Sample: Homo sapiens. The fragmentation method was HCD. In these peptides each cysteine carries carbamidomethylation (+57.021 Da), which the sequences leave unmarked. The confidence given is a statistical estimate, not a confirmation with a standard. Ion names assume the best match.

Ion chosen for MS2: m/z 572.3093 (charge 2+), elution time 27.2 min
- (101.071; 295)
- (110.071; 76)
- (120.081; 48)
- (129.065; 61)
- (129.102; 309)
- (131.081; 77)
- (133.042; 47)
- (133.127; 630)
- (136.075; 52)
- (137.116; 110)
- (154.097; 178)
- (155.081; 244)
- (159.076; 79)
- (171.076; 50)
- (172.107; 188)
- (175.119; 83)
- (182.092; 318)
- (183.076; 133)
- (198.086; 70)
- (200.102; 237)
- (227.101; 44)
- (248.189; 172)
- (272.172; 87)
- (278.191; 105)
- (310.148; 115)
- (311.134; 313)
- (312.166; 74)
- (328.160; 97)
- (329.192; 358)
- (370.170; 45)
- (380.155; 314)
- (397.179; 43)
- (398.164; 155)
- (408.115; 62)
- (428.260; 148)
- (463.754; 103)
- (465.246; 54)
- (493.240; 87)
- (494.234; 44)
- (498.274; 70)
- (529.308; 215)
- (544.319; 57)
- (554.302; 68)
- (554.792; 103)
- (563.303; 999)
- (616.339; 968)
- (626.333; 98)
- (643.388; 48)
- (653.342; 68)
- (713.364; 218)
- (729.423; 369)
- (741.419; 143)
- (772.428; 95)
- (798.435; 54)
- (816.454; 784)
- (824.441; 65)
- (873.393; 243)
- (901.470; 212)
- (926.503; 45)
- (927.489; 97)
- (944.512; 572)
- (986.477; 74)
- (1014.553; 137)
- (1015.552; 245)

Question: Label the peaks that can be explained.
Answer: y1 175.119 | y2 272.172 | y3 329.192 | y4 428.260 | y5 529.308 | y6 616.339 | y7 729.423 | y8 816.454 | y9 944.512 | y10 1015.552 | b2 200.102 | b3 328.160 | y3-NH3 312.166 | y9-H2O 926.503 | y9-NH3 927.489 | y9-H2O++ 463.754 | b2-H2O 182.092 | b2-NH3 183.076 | b3-H2O 310.148 | b3-NH3 311.134 | b4-H2O 397.179 | b4-NH3 398.164 | a1 101.071 | a2 172.107 | prec-H2O++ 563.303 | internal-GP 155.081

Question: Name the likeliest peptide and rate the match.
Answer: QAQSLSTVGPR
Confidence: 99%
Close rivals: nothing close

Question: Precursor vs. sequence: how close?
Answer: We calculate m/z 572.3095, so the error is -0.3 ppm.

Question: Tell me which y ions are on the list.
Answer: y1, y2, y3, y4, y5, y6, y7, y8, y9 and y10.